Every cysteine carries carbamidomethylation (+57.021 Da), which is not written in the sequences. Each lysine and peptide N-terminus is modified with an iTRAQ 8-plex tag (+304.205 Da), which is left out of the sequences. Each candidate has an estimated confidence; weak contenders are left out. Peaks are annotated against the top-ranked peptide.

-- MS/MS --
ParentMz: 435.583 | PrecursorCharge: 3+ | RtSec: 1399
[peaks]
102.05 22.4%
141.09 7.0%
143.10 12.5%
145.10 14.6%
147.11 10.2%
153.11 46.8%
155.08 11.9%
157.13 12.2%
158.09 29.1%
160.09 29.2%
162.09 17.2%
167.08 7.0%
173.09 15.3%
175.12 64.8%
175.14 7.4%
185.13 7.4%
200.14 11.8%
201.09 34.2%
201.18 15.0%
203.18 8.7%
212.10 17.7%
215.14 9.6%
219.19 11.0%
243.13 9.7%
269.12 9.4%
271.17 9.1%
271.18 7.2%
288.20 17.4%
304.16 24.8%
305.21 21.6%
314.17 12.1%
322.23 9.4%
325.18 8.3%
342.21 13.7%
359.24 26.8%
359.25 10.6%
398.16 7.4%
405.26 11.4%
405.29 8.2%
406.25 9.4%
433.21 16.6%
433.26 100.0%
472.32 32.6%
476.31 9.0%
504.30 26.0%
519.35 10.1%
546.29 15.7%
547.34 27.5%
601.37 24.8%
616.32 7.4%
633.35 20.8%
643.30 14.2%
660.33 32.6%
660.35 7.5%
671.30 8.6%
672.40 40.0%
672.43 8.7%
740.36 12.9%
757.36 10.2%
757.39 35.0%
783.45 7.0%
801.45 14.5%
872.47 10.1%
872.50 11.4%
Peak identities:
ion	m/z
imm(E)	102.05
y1-NH3+	158.09
y1+	175.12
y2-NH3+	271.17
y2+	288.20
int AEL	314.17
y3-NH3+	342.21
y3+	359.24
b1+	433.26
y4+	472.32
a2+	476.31
b2+	504.30
y5+	601.37
b3-NH3+	616.32
b3+	633.35
y6+	672.40
y7-H2O+	783.45
y7+	801.45
y8+	872.47
Likeliest peptide: QAEAELALR
Chance of being right: 0.99
Alternatives: none in contention
Molecular formula: C49[13C]7H97N16[15N]O18 | Explained intensity: 43% | Bonds covered: 8 of 8 | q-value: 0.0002 | Source protein: Plectin (Plec, Q9QXS1) | Residues: 1657-1665 | Taxon: Mus musculus | Precursor neutral mass: 1303.727 Da | Residues whose order the peaks leave open: none

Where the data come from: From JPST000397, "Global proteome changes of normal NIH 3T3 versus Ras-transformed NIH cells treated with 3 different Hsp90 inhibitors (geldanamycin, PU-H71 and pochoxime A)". The sample under study is from Mus musculus. Cell pellets after 24 h inhibitor or DMSO treatment; tryptic digestion, iTRAQ 8-plex labelling, peptide fractionation, LC-MS/MS on TripleTOF 5600, quantification with ProteinPilot. Sample details: material: cultured fibroblast cells; time: 24 h treatment; medium: DMEM with 10% fetal bovine serum; mixed in run: normal NIH-3T3 and Ras-transformed NIH-3T3 cells treated with vehicle (DMSO), geldanamycin, PU-H71 or pochoxime A. The sample was digested using trypsin. Instrument for these spectra: TripleTOF 5600.